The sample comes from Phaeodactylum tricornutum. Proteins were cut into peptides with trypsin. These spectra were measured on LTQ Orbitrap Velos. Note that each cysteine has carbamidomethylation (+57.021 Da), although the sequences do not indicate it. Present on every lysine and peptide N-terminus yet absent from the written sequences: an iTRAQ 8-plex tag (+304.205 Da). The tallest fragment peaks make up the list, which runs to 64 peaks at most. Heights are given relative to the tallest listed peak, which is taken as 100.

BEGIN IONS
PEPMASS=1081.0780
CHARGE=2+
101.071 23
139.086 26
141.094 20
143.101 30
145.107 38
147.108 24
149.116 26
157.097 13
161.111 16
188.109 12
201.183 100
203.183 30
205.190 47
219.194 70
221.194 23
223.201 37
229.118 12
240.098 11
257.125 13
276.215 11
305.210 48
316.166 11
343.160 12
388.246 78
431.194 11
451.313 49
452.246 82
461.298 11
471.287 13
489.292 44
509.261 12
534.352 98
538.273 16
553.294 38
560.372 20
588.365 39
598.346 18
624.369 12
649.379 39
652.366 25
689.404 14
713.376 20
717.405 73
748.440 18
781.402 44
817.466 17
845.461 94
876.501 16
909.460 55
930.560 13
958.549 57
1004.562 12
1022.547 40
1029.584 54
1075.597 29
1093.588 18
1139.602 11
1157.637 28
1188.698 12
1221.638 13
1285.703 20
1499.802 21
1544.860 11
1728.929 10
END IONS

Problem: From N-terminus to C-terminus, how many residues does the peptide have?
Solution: Peptide length = 13 residues.

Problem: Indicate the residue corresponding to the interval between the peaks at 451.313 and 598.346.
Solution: Here the gap is 147.033, a match for methionine (M) with oxidation with its residue mass of 147.035.

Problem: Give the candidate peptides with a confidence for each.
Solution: M[Oxidation]TVEQLAQQVDM[Oxidation]K
Posterior probability: 99%
Alternative assignments: none found

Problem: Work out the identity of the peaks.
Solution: y1 = 451.313, y2 = 598.346, y3 = 713.376, y7 = 1139.602, b1 = 452.246, b2 = 553.294, b3 = 652.366, b4 = 781.402, b5 = 909.460, b6 = 1022.547, b7 = 1093.588, b8 = 1221.638, y2-CH4SO = 534.352, y3-CH4SO = 649.379, y5-CH4SO = 876.501, y6-CH4SO = 1004.562, y7-CH4SO = 1075.597, y11-CH4SO = 1544.860, b2-CH4SO = 489.292, b3-CH4SO = 588.365, b4-CH4SO = 717.405, b5-CH4SO = 845.461, b6-CH4SO = 958.549, b7-CH4SO = 1029.584, b8-CH4SO = 1157.637, b9-CH4SO = 1285.703, b11-CH4SO = 1499.802, a3 = 624.369, int(QVD) = 343.160, Imm-Q = 101.071, whole tag = 305.210

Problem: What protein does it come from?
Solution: Phosphoglycerate kinase (PTTT1_LOCUS19854, A0A8J9SKR0), residues 46 to 58.

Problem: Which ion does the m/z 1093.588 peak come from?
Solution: mz=1093.588; ion=b7; description=the first 7 residues (MTVEQLA), charge 1+

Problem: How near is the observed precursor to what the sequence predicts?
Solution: The calculated value is m/z 1081.0763, and the resulting error is +1.6 ppm.

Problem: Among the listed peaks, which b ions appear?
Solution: b1, b2, b3, b4, b5, b6, b7 and b8.